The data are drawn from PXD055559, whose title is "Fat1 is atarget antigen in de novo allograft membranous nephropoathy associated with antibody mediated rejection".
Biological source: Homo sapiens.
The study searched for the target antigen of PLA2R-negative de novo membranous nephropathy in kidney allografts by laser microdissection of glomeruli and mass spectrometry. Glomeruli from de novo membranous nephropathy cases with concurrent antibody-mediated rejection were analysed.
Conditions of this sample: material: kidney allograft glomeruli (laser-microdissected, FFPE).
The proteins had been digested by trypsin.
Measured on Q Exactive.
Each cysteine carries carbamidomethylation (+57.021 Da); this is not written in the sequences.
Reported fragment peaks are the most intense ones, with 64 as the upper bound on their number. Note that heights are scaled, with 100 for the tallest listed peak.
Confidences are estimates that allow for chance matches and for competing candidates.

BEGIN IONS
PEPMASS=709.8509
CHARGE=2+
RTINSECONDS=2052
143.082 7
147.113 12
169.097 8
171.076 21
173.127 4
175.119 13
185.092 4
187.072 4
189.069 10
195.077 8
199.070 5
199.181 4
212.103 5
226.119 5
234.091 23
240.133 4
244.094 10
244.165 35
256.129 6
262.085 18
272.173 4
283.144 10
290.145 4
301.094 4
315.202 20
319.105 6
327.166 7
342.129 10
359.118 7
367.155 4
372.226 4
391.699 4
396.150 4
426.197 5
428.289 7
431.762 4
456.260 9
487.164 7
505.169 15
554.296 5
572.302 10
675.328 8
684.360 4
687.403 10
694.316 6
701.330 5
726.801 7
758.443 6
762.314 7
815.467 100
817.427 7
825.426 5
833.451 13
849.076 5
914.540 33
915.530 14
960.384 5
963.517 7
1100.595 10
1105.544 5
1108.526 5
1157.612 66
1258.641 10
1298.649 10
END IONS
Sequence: CTGGEVGATSALAPK
Est. probability: 0.99
Modified residues: only the fixed ones; Elemental formula: C58H99N17O22S; Calculated mass: 1417.6871 Da
Annotated peaks: 147.113 -> y1; 169.097 -> internal-AP; 187.072 -> internal-GE; 234.091 -> a2; 244.094 -> internal-GGE; 244.165 -> y2; 262.085 -> b2; 301.094 -> b3-H2O; 315.202 -> y3; 319.105 -> b3; 428.289 -> y4; 487.164 -> b5-H2O; 505.169 -> b5; 687.403 -> y7; 701.330 -> precursor-NH3^2; 758.443 -> y8; 815.467 -> y9; 914.540 -> y10; 1100.595 -> y12; 1157.612 -> y13; 1258.641 -> y14